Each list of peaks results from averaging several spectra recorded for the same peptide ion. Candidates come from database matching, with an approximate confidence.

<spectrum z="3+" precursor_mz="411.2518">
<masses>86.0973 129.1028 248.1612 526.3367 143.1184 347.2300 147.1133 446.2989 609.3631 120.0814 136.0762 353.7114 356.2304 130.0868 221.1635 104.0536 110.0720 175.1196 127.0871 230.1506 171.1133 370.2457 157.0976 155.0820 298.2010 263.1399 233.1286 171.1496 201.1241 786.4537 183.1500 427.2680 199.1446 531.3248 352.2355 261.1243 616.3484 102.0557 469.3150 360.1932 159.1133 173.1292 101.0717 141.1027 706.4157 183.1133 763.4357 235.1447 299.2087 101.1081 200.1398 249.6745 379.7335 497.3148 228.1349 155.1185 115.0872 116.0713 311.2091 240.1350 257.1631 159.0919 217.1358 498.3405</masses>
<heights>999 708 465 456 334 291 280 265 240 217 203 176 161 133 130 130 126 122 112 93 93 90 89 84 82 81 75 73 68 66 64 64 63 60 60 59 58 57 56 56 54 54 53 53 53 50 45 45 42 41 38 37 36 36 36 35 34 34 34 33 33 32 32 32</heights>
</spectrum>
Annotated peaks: 86.0973 is immonium L/I, 129.1028 is y1-18, 248.1612 is y2, 526.3367 is b6, 143.1184 is a2, 347.2300 is y3, 147.1133 is y1, 446.2989 is y4, 609.3631 is y5, 136.0762 is immonium Y, 353.7114 is y6^2, 356.2304 is KAVG internal, 130.0868 is y1-17, 127.0871 is GP-28 internal, 230.1506 is y2-18, 171.1133 is b2, 370.2457 is b4, 157.0976 is VG internal, 155.0820 is GP internal, 263.1399 is YV internal, 233.1286 is PY-28 internal, 171.1496 is VV-28 internal, 201.1241 is VT internal, 786.4537 is b8, 199.1446 is VV internal, 531.3248 is y10^2, 352.2355 is b4-18, 261.1243 is PY internal, 469.3150 is b5, 360.1932 is PYV internal, 173.1292 is VT-28 internal, 141.1027 is b3-18^2, 706.4157 is y6, 183.1133 is VT-18 internal, 763.4357 is y7, 235.1447 is YV-28 internal, 299.2087 is b3, 101.1081 is immonium K, 200.1398 is KA internal, 228.1349 is AVG internal, 116.0713 is y2-17^2, 498.3405 is a6
Likeliest peptide: GLKAVGPYVVTK 99%
Modified residues: none
Molecular formula: C58H98N14O15
Calculated mass: 1230.7336 Da
Source protein: 3-oxoacyl-[acyl-carrier-protein] synthase 1 (fabB, P0A953)
Residues: 125-136
Order not fixed by the main ion series: G1-L2

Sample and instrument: The sample comes from Escherichia coli. Fragmentation method: HCD.